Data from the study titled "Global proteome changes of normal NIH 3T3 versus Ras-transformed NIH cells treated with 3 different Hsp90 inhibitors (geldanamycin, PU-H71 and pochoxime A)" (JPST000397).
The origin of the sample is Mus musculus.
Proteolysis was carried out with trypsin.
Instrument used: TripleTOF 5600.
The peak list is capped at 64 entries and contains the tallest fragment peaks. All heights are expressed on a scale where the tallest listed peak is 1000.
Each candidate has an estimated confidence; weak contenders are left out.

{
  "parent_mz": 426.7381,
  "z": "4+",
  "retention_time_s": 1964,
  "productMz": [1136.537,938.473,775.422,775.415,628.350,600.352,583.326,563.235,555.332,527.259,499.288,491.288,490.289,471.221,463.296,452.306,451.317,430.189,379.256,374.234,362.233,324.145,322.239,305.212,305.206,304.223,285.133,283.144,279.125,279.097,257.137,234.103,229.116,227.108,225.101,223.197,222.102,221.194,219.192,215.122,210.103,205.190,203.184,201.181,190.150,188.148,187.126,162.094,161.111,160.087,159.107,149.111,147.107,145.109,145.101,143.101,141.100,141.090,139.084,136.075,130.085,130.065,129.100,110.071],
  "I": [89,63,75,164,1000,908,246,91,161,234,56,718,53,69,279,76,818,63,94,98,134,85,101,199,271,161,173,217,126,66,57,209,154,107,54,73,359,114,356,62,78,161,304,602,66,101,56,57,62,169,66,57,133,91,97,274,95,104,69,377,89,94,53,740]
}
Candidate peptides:
1) [+304.2054]-WHFYDTVK[+304.2054] [very high, 99%]
Formula: C68[13C]14H118N18[15N]2O19 | Backbone bonds with an ion: 6 of 7 | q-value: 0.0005 | Taxon: Mus musculus | Residues the ladder does not order: T6-V7
Identified fragments:
451.317: y1
491.288: b1
628.350: b2
775.422: b3
938.473: b4
527.259: b5++
1136.537: b6-H2O
463.296: a1
600.352: a2
257.137: int HF-CO
279.097: int YD
285.133: int HF
110.071: imm(H)
136.075: imm(Y)
305.212: cleaved tag